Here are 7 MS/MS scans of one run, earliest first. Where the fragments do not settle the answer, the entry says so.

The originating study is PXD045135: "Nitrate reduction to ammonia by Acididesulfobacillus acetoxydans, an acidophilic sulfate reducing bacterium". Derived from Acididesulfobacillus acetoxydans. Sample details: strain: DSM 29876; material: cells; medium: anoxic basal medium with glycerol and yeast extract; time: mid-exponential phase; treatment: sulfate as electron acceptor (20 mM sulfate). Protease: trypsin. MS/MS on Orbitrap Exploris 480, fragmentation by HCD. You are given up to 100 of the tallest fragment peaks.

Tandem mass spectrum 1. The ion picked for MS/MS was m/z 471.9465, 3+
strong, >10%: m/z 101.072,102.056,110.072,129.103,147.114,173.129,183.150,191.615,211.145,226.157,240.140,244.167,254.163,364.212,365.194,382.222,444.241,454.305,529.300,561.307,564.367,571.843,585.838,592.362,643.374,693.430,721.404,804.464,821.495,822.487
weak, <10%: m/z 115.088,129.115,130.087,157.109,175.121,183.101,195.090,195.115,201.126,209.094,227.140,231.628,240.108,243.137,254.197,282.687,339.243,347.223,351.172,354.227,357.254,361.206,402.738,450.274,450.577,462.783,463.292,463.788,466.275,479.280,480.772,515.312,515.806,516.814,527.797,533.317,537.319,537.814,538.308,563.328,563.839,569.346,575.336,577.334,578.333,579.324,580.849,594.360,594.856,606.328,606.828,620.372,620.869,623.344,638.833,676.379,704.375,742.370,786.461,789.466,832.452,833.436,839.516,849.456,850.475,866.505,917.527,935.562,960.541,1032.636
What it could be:
1. RPQPLEQ[-17.0265]KPLPK: 0.75
Assignments: 101.072 = imm Q | 102.056 = imm E | 129.103 = y1-H2O | 129.115 = a1 | 130.087 = y1-NH3 | 147.114 = y1 | 183.101 = b3-NH3(2+) | 183.150 = int. PL-CO | 191.615 = b3(2+) | 211.145 = int. PL | 226.157 = y2-H2O | 227.140 = y2-NH3 | 231.628 = b4-NH3(2+) | 240.140 = b4(2+) | 243.137 = int. LE | 244.167 = y2 | 254.163 = b2 | 339.243 = y3-H2O | 347.223 = y6(2+) | 354.227 = a3 | 357.254 = y3 | 361.206 = b6(2+) | 364.212 = b3-H2O | 365.194 = b3-NH3 | 382.222 = b3 | 402.738 = y7-H2O(2+) | 450.274 = int. Q[-17.0265]KPL | 454.305 = y4 | 466.275 = p-NH3(3+) | 479.280 = b4 | 480.772 = b8(2+) | 516.814 = y9(2+) | 529.300 = b9(2+) | 564.367 = a5 | 571.843 = y10-H2O(2+) | 575.336 = b5-NH3 | 577.334 = b10-NH3(2+) | 580.849 = y10(2+) | 585.838 = b10(2+) | 592.362 = b5 | 620.372 = y11-H2O(2+) | 620.869 = y11-H2O(2+) isotope | 693.430 = y6 | 704.375 = b6-NH3 | 721.404 = b6 | 804.464 = y7-H2O | 822.487 = y7 | 935.562 = y8 | 960.541 = b8

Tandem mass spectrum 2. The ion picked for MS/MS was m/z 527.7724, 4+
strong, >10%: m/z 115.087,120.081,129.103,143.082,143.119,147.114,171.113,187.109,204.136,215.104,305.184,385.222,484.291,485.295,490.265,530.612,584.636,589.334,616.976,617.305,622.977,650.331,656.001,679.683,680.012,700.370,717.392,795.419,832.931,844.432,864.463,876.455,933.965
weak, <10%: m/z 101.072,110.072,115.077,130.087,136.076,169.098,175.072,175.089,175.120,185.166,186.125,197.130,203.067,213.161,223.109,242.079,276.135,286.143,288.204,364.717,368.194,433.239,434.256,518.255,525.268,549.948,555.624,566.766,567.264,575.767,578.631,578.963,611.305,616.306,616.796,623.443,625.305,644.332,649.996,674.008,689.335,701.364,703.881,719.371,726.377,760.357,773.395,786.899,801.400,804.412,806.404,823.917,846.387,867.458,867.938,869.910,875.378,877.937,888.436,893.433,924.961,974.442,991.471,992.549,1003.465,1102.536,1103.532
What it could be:
1. AAVDSGW[+15.9949]REQKFQVGQTGK: 0.70
Assignments: 101.072 = imm Q | 115.087 = a2 | 120.081 = imm F | 129.103 = y1-H2O | 130.087 = y1-NH3 | 143.082 = b2 | 143.119 = int. AV-CO | 147.114 = y1 | 171.113 = int. AV | 175.072 = int. DS-CO | 186.125 = y2-H2O | 187.109 = y2-NH3 | 203.067 = int. DS | 204.136 = y2 | 215.104 = int. VD | 276.135 = int. FQ | 286.143 = int. AVD | 305.184 = y3 | 433.239 = y4 | 490.265 = y5 | 555.624 = y14(3+) | 584.636 = y15(3+) | 589.334 = y6 | 622.977 = y16(3+) | 656.001 = y17(3+) | 679.683 = y18(3+) | 680.012 = y18(3+) isotope | 700.370 = y7-NH3 | 717.392 = y7 | 795.419 = y13-H2O(2+) | 801.400 = b14-NH3(2+) | 832.931 = y14(2+) | 864.463 = y8 | 867.938 = y15-NH3(2+) | 876.455 = y15(2+) | 893.433 = b16-H2O(2+) | 924.961 = y16-H2O(2+) | 933.965 = y16(2+) | 992.549 = y9

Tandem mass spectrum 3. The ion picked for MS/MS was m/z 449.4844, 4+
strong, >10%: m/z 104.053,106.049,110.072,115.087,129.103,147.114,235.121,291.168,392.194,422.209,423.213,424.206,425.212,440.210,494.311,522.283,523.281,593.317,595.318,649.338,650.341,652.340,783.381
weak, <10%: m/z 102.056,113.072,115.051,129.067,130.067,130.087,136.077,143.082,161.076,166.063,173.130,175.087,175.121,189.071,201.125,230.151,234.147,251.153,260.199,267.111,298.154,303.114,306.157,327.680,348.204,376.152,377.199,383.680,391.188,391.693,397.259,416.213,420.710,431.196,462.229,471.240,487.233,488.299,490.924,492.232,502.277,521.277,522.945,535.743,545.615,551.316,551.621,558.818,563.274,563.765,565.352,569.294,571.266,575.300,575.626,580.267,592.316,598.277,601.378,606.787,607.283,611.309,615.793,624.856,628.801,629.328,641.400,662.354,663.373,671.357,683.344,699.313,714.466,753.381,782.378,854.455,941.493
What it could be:
1. AAGYRPHTSW[+15.9949]SAPHIK: 0.75
Assignments: 110.072 = imm H | 115.087 = a2 | 129.103 = y1-H2O | 130.087 = y1-NH3 | 136.077 = imm Y | 143.082 = b2 | 147.114 = y1 | 260.199 = y2 | 377.199 = b7(2+) | 397.259 = y3 | 462.229 = b9-H2O(2+) | 471.240 = b9(2+) | 494.311 = y4 | 551.621 = y14(3+) | 563.274 = b10-H2O(2+) | 563.765 = b10-NH3(2+) | 565.352 = y5 | 575.300 = y15(3+) | 606.787 = b11-H2O(2+) | 607.283 = b11-NH3(2+) | 615.793 = b11(2+) | 753.381 = b7 | 854.455 = y7 | 941.493 = y8

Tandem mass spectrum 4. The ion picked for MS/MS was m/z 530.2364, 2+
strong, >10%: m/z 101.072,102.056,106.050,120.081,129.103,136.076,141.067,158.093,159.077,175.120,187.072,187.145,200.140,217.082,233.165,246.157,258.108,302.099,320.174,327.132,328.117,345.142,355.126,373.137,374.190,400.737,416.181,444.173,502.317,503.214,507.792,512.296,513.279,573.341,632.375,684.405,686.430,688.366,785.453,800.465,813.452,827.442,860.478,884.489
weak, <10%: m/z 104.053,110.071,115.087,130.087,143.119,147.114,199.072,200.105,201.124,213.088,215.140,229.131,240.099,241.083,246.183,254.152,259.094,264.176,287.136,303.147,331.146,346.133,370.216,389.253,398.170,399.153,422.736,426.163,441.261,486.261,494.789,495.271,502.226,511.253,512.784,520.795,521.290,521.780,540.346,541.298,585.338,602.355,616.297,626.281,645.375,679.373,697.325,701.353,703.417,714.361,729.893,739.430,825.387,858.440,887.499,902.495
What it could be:
1. ADDAALSAQE[-18.0106]S: 0.80
2. ADDAALSAQES[-18.0106]: 0.10
Localization is not certain.
Assignments (first sequence): 101.072 = imm Q | 106.050 = y1 | 159.077 = a2 | 187.072 = b2 | 199.072 = y2-H2O | 217.082 = y2 | 258.108 = int. DAA | 287.136 = int. SAQ | 302.099 = b3 | 327.132 = y3-H2O | 328.117 = y3-NH3 | 345.142 = y3 | 355.126 = b4-H2O | 373.137 = b4 | 398.170 = y4-H2O | 399.153 = y4-NH3 | 416.181 = y4 | 426.163 = b5-H2O | 444.173 = b5 | 503.214 = y5 | 616.297 = y6 | 626.281 = b7-H2O | 697.325 = b8-H2O | 825.387 = b9-H2O

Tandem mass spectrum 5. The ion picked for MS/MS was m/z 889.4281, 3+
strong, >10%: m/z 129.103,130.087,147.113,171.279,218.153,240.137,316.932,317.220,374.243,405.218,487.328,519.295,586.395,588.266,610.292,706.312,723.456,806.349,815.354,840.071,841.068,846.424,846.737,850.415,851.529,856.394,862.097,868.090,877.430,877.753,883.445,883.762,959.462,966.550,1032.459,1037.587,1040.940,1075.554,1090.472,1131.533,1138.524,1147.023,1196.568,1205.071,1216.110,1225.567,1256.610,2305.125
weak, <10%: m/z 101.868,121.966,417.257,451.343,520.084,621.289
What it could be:
1. EKFSEKNESGM[+15.9949]QW[+31.9898]ADQHVIGVAK: 0.90
Assignments: 129.103 = y1-H2O | 130.087 = y1-NH3 | 147.113 = y1 | 218.153 = y2 | 240.137 = b2-H2O | 317.220 = y3 | 374.243 = y4 | 405.218 = b3 | 487.328 = y5 | 519.295 = y10(2+) | 586.395 = y6 | 621.289 = b5 | 706.312 = b12(2+) | 723.456 = y7 | 806.349 = b13-H2O(2+) | 815.354 = b13(2+) | 851.529 = y8 | 868.090 = p-CH4SO(3+) | 883.762 = p-NH3(3+) | 959.462 = y17(2+) | 966.550 = y9 | 1037.587 = y10 | 1040.940 = b17(2+) | 1090.472 = b18(2+) | 1131.533 = y20(2+) | 1138.524 = b19-NH3(2+) | 1147.023 = b19(2+) | 1196.568 = y21-NH3(2+) | 1205.071 = y21(2+)

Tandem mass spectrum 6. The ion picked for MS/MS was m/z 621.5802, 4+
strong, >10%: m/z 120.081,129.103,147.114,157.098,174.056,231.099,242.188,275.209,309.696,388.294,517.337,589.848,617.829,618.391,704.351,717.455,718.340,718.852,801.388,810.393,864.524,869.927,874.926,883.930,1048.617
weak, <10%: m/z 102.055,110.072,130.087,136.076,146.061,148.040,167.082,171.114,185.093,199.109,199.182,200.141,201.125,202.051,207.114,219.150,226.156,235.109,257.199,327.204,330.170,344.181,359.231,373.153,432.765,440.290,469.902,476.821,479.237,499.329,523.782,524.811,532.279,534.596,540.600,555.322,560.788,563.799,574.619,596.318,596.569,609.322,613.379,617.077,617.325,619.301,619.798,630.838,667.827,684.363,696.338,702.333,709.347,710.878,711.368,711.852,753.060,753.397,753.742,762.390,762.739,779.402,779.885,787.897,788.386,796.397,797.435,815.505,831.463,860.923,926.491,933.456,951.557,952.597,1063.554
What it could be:
1. TPKLDELEHGPW[+31.9898]PSFVTEIKK: 0.90
Assignments: 102.055 = imm E | 110.072 = imm H | 120.081 = imm F | 129.103 = y1-H2O | 130.087 = y1-NH3 | 147.114 = y1 | 157.098 = int. PS-CO | 167.082 = int. PS-H2O | 171.114 = a2 | 185.093 = int. PS | 199.109 = b2 | 201.125 = int. VT | 207.114 = int. SF-CO | 226.156 = int. PK | 231.099 = int. TE | 235.109 = int. SF | 242.188 = int. KL | 257.199 = y2-H2O | 275.209 = y2 | 309.696 = y5(2+) | 327.204 = b3 | 330.170 = int. VTE | 344.181 = int. TEI | 359.231 = y6(2+) | 373.153 = int. GPW[+31.9898] | 388.294 = y3 | 432.765 = y7(2+) | 440.290 = b4 | 479.237 = b12(3+) | 499.329 = y4-H2O | 517.337 = y4 | 524.811 = y9(2+) | 532.279 = b9(2+) | 540.600 = b14(3+) | 555.322 = b5 | 560.788 = b10(2+) | 596.318 = y20(4+) | 596.569 = y20(4+) isotope | 609.322 = b11(2+) | 617.077 = p-H2O(4+) | 617.325 = p-NH3(4+) | 618.391 = y5 | 684.363 = b6 | 709.347 = b12-H2O(2+) | 710.878 = y12(2+) | 717.455 = y6 | 718.340 = b12(2+) | 779.402 = y13(2+) | 797.435 = b7 | 801.388 = b14-H2O(2+) | 810.393 = b14(2+) | 864.524 = y7 | 874.926 = b15-H2O(2+) | 883.930 = b15(2+) | 926.491 = b8 | 933.456 = b16(2+) | 951.557 = y8 | 1048.617 = y9 | 1063.554 = b9

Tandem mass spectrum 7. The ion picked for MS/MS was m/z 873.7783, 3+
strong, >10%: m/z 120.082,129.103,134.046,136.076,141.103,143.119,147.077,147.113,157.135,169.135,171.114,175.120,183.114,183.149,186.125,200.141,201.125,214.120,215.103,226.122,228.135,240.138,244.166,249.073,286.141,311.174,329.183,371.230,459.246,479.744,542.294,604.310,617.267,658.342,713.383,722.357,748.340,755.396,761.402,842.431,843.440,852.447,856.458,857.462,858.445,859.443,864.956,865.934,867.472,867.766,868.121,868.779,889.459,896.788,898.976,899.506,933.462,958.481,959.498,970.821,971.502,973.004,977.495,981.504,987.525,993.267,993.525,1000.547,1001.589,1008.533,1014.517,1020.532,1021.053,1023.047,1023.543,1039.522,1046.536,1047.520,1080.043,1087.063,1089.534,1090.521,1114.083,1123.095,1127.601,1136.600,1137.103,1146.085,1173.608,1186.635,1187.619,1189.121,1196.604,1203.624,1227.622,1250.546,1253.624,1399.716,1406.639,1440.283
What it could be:
1. INTLTDQVSKLGVW[+15.9949]DRWGSVVDD: 0.60
2. INTLTDQVSKLGVWDRW[+15.9949]GSVVDD: 0.10
Localization is not certain.
Assignments (first sequence): 134.046 = y1 | 200.141 = a2 | 228.135 = b2 | 249.073 = y2 | 311.174 = b3-H2O | 329.183 = b3 | 542.294 = b10-NH3(2+) | 617.267 = y10-NH3(2+) | 658.342 = b6 | 867.472 = b8-H2O | 867.766 = p-H2O(3+) | 933.462 = y8 | 981.504 = y17(2+) | 1087.063 = b19(2+) | 1089.534 = y19(2+) | 1127.601 = b20-H2O(2+) | 1136.600 = b20(2+) | 1137.103 = b20(2+) isotope | 1146.085 = y20(2+) | 1196.604 = y21(2+) | 1250.546 = y10 | 1253.624 = y22(2+) | 1406.639 = y12